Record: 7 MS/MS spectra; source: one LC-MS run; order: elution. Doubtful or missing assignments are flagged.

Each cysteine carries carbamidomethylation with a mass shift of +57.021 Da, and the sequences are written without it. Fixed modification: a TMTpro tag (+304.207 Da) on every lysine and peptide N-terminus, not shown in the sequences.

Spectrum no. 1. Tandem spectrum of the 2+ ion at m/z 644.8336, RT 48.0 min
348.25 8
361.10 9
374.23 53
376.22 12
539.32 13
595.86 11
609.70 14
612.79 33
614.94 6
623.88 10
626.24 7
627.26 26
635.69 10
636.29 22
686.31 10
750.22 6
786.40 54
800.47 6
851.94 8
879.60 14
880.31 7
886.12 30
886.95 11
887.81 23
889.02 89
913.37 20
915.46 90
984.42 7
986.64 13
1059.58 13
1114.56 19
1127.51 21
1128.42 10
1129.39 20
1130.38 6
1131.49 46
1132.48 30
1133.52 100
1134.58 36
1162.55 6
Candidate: AYFNDAQR
Confidence: very high
Modifications: only the fixed ones
Calculated mass: 1287.6532 Da
Taxon: Mus musculus
Peptide ends: one end was not made by the enzyme
Peaks accounted for: [(374.23, "y3"), (750.22, "y6"), (913.37, "y7"), (376.22, "b1"), (539.32, "b2"), (686.31, "b3"), (800.47, "b4"), (915.46, "b5"), (986.64, "b6"), (1114.56, "b7"), (348.25, "a1"), (635.69, "p-H2O^2")]

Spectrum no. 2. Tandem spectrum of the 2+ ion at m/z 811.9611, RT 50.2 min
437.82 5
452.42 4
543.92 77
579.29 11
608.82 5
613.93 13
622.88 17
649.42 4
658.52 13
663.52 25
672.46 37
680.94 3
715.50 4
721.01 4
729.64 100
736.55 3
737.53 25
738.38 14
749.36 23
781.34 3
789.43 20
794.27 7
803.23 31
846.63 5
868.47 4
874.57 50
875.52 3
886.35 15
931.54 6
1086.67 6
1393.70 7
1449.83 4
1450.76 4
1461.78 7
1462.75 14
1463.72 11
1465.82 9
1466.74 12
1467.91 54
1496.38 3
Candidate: KHPDASVNF
Confidence: very high
Modifications: only the fixed ones
Calculated mass: 1621.9073 Da
Peptide ends: one end was not made by the enzyme
Peaks accounted for: [(749.36, "y7"), (886.35, "y8"), (737.53, "b1"), (874.57, "b2"), (1086.67, "b4"), (543.92, "b4^2"), (579.29, "b5^2"), (622.88, "b6^2"), (672.46, "b7^2"), (729.64, "b8^2"), (868.47, "y8-H2O"), (613.93, "b6-H2O^2"), (663.52, "b7-H2O^2"), (846.63, "a2"), (803.23, "p-H2O^2"), (738.38, "b1+i"), (875.52, "b2+i")]

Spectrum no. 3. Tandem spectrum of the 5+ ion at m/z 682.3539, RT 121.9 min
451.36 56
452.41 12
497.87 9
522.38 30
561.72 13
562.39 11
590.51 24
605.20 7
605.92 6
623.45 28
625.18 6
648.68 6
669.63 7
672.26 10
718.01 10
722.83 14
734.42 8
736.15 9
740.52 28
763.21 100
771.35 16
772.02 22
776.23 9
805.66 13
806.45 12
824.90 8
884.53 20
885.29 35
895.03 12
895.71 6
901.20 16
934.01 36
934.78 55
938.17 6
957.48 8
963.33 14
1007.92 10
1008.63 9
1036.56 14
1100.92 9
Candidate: SGPFGQIFRPDNFVFGQSGAGN(+0.98)NWAK
Confidence: very low
Competing matches: SGPFGQIFRPDNFVFGQSGAGNN(+0.98)WAK (very low); SGPFGQIFRPDN(+0.98)FVFGQSGAGNNWAK (very low)
Peaks accounted for, assuming the first: [(451.36, "y1"), (522.38, "y2"), (497.87, "y6^2"), (605.20, "y9^2"), (669.63, "y10^2"), (771.35, "y12^2"), (884.53, "b13^2"), (934.01, "b14^2"), (1007.92, "b15^2"), (452.41, "y1+i")]

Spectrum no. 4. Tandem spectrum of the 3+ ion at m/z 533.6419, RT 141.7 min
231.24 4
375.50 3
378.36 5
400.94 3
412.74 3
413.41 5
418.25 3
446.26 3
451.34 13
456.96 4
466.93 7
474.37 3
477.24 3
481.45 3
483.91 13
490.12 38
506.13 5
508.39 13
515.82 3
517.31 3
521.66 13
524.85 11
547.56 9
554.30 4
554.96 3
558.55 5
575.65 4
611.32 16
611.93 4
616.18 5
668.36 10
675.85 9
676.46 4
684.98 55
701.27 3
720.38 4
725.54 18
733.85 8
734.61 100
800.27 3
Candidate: LYSPSQIGAFVL
Confidence: high
Modifications: only the fixed ones
Calculated mass: 1597.9040 Da
Taxon: Mus musculus
Peptide ends: one end was not made by the enzyme
Peaks accounted for: [(231.24, "y2"), (378.36, "y3"), (506.13, "y5"), (418.25, "b1"), (668.36, "b3"), (547.56, "b7^2"), (611.32, "b9^2"), (684.98, "b10^2"), (734.61, "b11^2"), (675.85, "b10-H2O^2"), (725.54, "b11-H2O^2")]

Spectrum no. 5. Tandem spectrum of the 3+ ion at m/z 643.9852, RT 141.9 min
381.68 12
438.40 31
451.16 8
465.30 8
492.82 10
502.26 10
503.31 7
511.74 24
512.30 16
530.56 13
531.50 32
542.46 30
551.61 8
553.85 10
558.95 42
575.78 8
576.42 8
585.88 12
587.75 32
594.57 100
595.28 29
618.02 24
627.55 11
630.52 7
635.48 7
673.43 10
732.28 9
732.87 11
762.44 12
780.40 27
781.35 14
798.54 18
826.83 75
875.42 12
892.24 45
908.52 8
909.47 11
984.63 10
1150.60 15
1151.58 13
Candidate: CPEALFQPSFLGME
Confidence: high
Modifications: only the fixed ones
Calculated mass: 1928.9337 Da
Peptide ends: one end was not made by the enzyme
Peaks accounted for: [(780.40, "y7"), (908.52, "y8"), (465.30, "b1"), (762.44, "b4"), (875.42, "b5"), (438.40, "b5^2"), (1150.60, "b7"), (826.83, "b12^2"), (892.24, "b13^2"), (673.43, "b3-H2O"), (781.35, "y7+i"), (1151.58, "b7+i")]

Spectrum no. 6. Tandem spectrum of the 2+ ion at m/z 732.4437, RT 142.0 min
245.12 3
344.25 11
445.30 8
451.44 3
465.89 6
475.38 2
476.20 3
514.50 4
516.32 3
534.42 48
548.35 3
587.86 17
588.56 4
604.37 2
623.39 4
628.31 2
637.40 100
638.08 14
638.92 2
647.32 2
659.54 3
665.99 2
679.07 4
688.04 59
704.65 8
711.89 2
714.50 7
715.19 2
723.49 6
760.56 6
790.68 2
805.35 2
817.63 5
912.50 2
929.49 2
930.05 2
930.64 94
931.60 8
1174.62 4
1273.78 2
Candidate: VAALTGLPFVTA
Confidence: very high
Modifications: only the fixed ones
Calculated mass: 1462.8720 Da
Taxon: Mus musculus
Peptide ends: one end was not made by the enzyme
Peaks accounted for: [(534.42, "y5"), (475.38, "b2"), (659.54, "b4"), (760.56, "b5"), (817.63, "b6"), (930.64, "b7"), (1273.78, "b10"), (516.32, "y5-H2O"), (723.49, "p-H2O^2"), (931.60, "b7+i")]

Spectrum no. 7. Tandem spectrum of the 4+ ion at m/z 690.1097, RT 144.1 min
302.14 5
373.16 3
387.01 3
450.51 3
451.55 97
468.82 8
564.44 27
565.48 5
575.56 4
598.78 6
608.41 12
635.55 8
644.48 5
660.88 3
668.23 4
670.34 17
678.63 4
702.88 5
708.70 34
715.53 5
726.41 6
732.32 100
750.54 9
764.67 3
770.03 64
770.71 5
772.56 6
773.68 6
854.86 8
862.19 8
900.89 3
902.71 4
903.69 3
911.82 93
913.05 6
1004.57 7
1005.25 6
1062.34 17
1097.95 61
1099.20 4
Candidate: LLLAGYDDFNCNVWDALK + a sodium ion in place of a proton (+21.982 Da) (site open)
Confidence: high
Taxon: Mus musculus
Peaks accounted for: [(451.55, "y1"), (564.44, "y2"), (635.55, "y3"), (750.54, "y4"), (575.56, "y7^2"), (854.86, "y11^2"), (644.48, "b3"), (715.53, "b4"), (772.56, "b5"), (862.19, "b12^2"), (1004.57, "b14^2"), (1062.34, "b15^2"), (1097.95, "b16^2"), (911.82, "b13^2 or y12^2"), (565.48, "y2+i")]

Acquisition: Derived from Mus musculus. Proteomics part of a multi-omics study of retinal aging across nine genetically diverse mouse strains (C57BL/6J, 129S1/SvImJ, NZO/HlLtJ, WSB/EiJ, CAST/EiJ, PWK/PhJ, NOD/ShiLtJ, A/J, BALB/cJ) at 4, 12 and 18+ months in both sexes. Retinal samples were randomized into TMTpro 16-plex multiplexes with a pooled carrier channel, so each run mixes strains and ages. Experimental condition: material: retina; mixed conditions: nine mouse strains at 4, 12 and 18 months, both sexes, plus pooled carrier channel. The proteins underwent trypsin digestion. Acquisition details: instrument Orbitrap Eclipse, fragmentation CID. Fragment masses are of low resolution, good to about 0.5 m/z.